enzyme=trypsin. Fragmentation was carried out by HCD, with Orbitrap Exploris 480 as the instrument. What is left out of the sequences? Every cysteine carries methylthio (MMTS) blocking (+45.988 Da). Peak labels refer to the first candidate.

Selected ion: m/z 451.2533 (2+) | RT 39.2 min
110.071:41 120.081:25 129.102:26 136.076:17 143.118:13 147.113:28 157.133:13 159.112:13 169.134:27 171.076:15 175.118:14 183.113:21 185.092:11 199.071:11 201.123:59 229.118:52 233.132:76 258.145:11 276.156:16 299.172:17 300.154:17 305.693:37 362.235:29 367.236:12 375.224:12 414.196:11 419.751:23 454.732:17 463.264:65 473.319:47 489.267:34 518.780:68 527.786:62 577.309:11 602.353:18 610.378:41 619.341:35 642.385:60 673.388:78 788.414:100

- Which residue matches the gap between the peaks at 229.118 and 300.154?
  The two peaks differ by 71.036; this matches alanine (A), residue mass 71.037.

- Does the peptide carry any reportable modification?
  Nope.

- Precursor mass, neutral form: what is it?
  900.492 Da, calculated as (m/z − 1.00728) × 2.

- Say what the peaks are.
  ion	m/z
y1+	147.113
y2+	276.156
y3+	375.224
y4+	489.267
y5+	602.353
y6+	673.388
y7+	788.414
b2+	229.118
b3+	300.154
y1-H2O+	129.102
y2-H2O+	258.145
a2+	201.123
int(AIN)	299.172
int(DAIN)	414.196

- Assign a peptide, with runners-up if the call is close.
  {"LDAINVEK": 0.99}

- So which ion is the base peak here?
  The ion observed at m/z 788.414 is y7+. It represents the last 7 residues (DAINVEK), charge 1+.